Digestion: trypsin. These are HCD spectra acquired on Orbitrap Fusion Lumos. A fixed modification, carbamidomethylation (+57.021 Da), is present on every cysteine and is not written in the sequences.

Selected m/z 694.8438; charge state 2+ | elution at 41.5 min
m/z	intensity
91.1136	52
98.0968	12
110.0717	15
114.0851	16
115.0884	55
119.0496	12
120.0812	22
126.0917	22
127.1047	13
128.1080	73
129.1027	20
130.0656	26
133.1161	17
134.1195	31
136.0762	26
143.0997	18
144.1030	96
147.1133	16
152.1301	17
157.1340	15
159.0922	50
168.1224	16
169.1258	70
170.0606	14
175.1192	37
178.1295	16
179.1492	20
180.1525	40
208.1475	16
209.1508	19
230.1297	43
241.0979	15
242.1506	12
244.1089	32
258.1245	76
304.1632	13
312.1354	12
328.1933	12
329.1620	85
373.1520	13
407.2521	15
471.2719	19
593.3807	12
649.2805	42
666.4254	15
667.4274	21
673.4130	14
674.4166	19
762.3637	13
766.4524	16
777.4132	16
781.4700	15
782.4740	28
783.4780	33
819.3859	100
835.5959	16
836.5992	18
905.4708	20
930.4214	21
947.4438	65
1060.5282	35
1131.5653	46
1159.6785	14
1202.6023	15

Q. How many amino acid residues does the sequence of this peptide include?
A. It contains 12 residues.

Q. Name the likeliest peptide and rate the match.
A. WAALQGISEEER
How sure: 99%

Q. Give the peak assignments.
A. y7+ (819.39); b3+ (329.16); b2+ (258.12); y8+ (947.44); Imm-W (159.09); y10+ (1131.57); a2+ (230.13); y5+ (649.28); y1+ (175.12); y9+ (1060.53); y8-NH3+ (930.42); y11+ (1202.60); y6+ (762.36); y2+ (304.16)